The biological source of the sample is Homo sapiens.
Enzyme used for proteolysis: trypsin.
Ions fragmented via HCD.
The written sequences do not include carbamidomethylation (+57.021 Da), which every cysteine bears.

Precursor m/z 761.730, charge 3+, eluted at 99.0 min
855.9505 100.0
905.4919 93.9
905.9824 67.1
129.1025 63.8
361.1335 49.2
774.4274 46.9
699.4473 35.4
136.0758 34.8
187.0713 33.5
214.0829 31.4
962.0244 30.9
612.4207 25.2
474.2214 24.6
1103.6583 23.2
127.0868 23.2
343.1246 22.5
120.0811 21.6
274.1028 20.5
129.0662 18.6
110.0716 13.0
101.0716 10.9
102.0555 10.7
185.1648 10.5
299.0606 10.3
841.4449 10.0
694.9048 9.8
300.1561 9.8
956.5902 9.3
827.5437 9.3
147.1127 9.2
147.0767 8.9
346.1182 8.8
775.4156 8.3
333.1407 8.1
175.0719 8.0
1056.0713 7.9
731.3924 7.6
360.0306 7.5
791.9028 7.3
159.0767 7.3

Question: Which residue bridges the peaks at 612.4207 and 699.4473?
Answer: The separation is 87.0266, consistent with serine (S) at residue mass 87.0320.

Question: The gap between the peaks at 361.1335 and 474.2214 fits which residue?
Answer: Taking the difference yields 113.0879, in agreement with leucine or isoleucine (L/I), residue mass 113.0841.

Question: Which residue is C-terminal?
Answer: The residue is lysine (K).

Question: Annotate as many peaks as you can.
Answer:
147.1127  y1
612.4207  y5
699.4473  y6
827.5437  y7
956.5902  y8
1103.6583  y9
774.4274  y13²⁺
855.9505  y14²⁺
905.4919  y15²⁺
962.0244  y16²⁺
175.0719  b2
361.1335  b4
474.2214  b5
129.1025  y1-H2O
214.0829  b3-H2O
343.1246  b4-H2O
147.0767  a2
333.1407  a4
159.0767  int(GE-CO)
187.0713  int(GE)
274.1028  int(SGE)
300.1561  int(GEI)
346.1182  int(CGQ)
101.0716  immonium Q
102.0555  immonium E
120.0811  immonium F
136.0758  immonium Y

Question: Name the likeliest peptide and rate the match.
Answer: SSGEIVYCGQVFEKSPLRVK
Match confidence: almost certain, 99%

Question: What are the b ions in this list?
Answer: b2, b4 and b5.

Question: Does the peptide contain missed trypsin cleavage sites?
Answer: Cleavage did not occur after K14 and R18; the total is 2.

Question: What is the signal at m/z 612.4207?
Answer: m/z 612.4207 = y5; the last 5 residues (PLRVK), charge 1+.